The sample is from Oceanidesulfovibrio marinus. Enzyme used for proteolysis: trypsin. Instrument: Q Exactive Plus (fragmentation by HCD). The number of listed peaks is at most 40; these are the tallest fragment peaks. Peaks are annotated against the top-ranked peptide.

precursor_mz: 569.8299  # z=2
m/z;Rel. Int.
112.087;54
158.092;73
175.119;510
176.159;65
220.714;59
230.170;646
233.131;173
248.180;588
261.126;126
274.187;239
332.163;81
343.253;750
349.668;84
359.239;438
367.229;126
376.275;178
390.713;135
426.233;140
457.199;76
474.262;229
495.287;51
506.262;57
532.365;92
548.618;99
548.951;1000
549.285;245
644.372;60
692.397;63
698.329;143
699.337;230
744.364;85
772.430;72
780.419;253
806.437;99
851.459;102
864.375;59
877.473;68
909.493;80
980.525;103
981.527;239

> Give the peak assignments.
y1 +R	175.119
y3 +AI	359.239
y4 +D	474.262
y6 +GI	644.372
y7 +Q	772.430
b1 +(+229.16)-H	367.229
b2 +Q	495.287
b5 +GID	780.419
b5(2+)	390.713
b6 +A	851.459
b6(2+)	426.233
y1-NH3	158.092
R-NH3 immonium	112.087
whole tag	230.170

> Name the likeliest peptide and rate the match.
(+229.16)-HQGIDAIR (firm)

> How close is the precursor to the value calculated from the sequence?
We calculate m/z 569.8301, so the error is -0.4 ppm.

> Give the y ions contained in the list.
y1, y3, y4, y6 and y7.